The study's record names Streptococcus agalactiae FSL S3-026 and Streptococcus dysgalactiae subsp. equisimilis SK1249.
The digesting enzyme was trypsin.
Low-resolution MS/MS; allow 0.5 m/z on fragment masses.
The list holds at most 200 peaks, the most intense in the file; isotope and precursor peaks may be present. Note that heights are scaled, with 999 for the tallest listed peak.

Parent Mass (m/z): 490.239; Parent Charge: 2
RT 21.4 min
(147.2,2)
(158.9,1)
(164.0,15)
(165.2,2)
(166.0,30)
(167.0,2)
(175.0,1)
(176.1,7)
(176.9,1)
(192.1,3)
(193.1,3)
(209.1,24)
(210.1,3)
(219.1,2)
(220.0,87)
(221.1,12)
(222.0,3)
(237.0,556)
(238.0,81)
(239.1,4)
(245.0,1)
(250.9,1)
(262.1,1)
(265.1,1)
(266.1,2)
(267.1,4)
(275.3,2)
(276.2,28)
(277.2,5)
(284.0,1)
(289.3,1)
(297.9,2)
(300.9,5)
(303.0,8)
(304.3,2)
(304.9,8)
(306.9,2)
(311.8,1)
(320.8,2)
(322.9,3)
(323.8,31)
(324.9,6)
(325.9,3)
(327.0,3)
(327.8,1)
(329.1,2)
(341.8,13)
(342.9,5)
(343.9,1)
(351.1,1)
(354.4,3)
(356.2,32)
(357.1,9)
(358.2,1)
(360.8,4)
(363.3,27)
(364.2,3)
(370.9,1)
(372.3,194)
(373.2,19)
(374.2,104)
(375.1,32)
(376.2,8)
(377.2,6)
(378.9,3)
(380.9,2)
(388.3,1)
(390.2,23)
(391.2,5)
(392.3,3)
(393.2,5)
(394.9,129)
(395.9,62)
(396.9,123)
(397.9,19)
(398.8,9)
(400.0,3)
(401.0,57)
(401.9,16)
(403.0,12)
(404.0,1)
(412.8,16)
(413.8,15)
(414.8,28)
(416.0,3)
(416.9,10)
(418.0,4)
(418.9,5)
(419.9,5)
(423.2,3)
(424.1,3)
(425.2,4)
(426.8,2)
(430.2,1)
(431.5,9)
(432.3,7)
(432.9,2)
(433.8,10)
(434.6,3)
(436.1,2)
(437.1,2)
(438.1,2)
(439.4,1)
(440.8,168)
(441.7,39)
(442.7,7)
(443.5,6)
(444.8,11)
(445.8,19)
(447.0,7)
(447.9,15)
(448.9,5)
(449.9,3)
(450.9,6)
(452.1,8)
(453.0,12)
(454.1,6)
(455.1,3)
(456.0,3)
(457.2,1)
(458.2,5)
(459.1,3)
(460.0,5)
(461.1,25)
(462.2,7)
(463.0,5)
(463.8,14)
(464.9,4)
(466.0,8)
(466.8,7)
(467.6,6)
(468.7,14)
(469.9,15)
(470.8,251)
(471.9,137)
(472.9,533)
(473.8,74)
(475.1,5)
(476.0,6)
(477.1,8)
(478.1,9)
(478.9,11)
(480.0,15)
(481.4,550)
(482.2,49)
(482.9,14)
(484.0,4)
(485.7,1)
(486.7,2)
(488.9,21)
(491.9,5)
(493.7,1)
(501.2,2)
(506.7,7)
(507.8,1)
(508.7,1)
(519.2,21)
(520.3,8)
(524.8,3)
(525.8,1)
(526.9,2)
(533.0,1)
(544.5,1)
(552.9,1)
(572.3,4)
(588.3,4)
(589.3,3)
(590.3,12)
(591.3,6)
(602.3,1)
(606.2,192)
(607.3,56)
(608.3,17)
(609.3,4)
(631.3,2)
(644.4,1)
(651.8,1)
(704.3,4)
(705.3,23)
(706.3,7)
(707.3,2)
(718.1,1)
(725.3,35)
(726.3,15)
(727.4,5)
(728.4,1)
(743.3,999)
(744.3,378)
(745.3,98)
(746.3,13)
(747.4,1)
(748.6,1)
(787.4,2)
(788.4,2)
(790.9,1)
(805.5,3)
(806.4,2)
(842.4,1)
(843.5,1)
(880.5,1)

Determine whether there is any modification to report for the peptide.
None to report.

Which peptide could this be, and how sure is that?
VHHSENTR, firm, 99%

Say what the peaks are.
- a2, 209.1
- b2-NH3, 220.0
- b2, 237.0
- y2, 276.2
- b3-H2O, 356.2
- b3-H2O isotope, 357.1
- y6 2+ or y3-H2O, 372.3
- b3, 374.2
- b3 isotope, 375.1
- y3, 390.2
- y3 isotope, 391.2
- y7 2+, 440.8
- b4, 461.1
- b4 isotope, 462.2
- prec-H2O 2+, 481.4
- y4, 519.2
- y4 isotope, 520.3
- y5, 606.2
- y5 isotope, 607.3
- y6-H2O, 725.3
- y6-H2O isotope, 726.3
- y6, 743.3
- y6 isotope, 744.3

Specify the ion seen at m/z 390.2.
That's y3 at m/z 390.2, in other words the last 3 residues (NTR), charge 1+.